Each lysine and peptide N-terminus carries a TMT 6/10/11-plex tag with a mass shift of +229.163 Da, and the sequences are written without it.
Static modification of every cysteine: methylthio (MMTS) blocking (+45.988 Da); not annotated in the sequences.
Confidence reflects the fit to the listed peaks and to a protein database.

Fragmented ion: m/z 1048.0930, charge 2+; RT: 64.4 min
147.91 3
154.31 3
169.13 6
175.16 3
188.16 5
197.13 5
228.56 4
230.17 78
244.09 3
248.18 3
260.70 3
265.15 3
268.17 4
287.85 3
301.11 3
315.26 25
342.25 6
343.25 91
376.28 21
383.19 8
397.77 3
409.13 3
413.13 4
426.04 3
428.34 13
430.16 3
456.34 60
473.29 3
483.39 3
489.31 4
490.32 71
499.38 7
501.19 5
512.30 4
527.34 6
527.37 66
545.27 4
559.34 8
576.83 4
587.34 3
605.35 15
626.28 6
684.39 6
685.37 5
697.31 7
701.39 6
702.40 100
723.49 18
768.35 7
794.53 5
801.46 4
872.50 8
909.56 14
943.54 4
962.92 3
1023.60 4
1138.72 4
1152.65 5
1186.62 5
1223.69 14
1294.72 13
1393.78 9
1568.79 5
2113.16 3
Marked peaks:
702.40 → y4
343.25 → b1
230.17 → cleaved tag
490.32 → y2
527.37 → b3
456.34 → b2
315.26 → a1
376.28 → y1
723.49 → b5
605.35 → y3
909.56 → b7
1223.69 → b10
428.34 → a2
1294.72 → b11
1393.78 → b12
383.19 → internal-PVAD
872.50 → y6
499.38 → a3
169.13 → internal-PV-CO
684.39 → y4-H2O
626.28 → internal-PVADNE
1186.62 → y9
685.37 → y4-NH3
197.13 → internal-PV
1152.65 → b9
794.53 → b6
268.17 → internal-APV
1023.60 → b8
943.54 → y7
801.46 → y5
587.34 → y3-H2O
430.16 → internal-ADNE
244.09 → internal-NE
473.29 → y2-NH3
301.11 → internal-ADN
Ranking:
1. LIAPVADNEAAVPN[Deamidated]NK (99%)
Monoisotopic mass: 2094.1727 Da
Matched intensity: 85%
Backbone bonds with an ion: 14 of 15
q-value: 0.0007
Species: Oryctolagus cuniculus
Measured neutral mass: 2094.171 Da
Order taken from the database: P4-V5

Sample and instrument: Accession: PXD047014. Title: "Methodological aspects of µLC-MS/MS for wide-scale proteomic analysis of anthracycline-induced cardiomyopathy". The sample under study is from Oryctolagus cuniculus. Sample details: strain: New Zealand White; material: left ventricular myocardium; tmt channels: daunorubicin-treated and saline control, 3 animals each. The proteins were cleaved with trypsin. Tandem mass spectra were obtained on Q Exactive by means of HCD fragmentation.